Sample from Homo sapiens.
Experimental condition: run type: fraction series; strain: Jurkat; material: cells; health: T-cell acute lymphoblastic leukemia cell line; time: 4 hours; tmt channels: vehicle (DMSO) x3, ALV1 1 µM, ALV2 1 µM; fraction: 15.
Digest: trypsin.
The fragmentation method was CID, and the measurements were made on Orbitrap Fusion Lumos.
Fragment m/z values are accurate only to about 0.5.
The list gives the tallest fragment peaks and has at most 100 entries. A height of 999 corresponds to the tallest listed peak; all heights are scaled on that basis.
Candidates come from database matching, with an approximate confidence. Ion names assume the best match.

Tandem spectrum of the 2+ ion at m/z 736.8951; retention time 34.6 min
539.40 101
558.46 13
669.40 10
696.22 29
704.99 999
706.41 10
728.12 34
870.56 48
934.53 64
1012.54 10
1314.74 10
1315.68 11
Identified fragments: 539.40: y2 +YK(+229.16), 558.46: b3 +(+229.16)-SLQ, 934.53: b6 +M(+15.99)ND, 728.12: p-H2O^2
Best hit: (+229.16)-SLQM(+15.99)NDYK(+229.16)
Est. probability: 0.90
Bond coverage: 2 of 7
Protein: Mediator of RNA polymerase II transcription subunit 23 (MED23, Q9ULK4)
Residues: 466-473
Taxon: Homo sapiens
Order not fixed by the main ion series: S1-Q3, M4-D6, Y7-K8